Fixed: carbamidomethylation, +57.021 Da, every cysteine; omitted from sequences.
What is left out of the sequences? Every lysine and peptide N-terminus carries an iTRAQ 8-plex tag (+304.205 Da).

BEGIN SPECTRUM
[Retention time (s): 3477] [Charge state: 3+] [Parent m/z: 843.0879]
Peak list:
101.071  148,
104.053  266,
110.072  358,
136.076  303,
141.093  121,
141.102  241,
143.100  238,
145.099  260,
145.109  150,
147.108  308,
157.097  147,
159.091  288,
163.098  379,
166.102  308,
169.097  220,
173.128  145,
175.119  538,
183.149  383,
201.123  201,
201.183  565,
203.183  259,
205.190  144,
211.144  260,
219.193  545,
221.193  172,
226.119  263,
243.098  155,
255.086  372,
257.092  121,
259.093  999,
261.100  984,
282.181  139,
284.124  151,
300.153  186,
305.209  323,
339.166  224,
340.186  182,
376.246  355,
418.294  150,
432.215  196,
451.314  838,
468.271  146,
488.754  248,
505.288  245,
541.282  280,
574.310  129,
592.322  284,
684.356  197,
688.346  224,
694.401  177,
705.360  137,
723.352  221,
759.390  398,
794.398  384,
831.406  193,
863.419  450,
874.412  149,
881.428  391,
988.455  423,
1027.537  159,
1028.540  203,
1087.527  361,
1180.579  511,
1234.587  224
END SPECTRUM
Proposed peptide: AESMASLADLFVNDAFGTAHR
Assignment confidence: 99%
Error: -2.4 ppm | Share of listed intensity explained: 37% | Bond coverage: 15 of 20 | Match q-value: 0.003 | Precursor neutral mass: 2526.242 Da | Cleavage: one end was not made by the enzyme
Identified fragments:
* 104.05 = imm(M)
* 110.07 = imm(H)
* 175.12 = y1
* 300.15 = int. LAD
* 305.21 = intact tag
* 376.25 = b1
* 505.29 = b2
* 541.28 = y5
* 574.31 = b3-H2O
* 592.32 = b3
* 688.35 = y6
* 705.36 = b4-H2O
* 723.35 = b4
* 759.39 = y7
* 794.40 = b5
* 863.42 = b6-H2O
* 874.41 = y8
* 881.43 = b6
* 988.46 = y9
* 1087.53 = y10
* 1180.58 = b9
* 1234.59 = y11

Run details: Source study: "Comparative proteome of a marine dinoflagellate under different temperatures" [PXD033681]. The sample derives from Prorocentrum donghaiense. The study asks how temperature changes the proteome of the marine dinoflagellate Prorocentrum donghaiense. Cultures were acclimated semi-continuously at 19, 22, 25 and 28 °C, and two biological replicates per temperature were combined in one iTRAQ 8-plex set that was fractionated before LC-MS/MS. Proteins were cut into peptides with trypsin. Data were collected with HCD fragmentation on Q Exactive.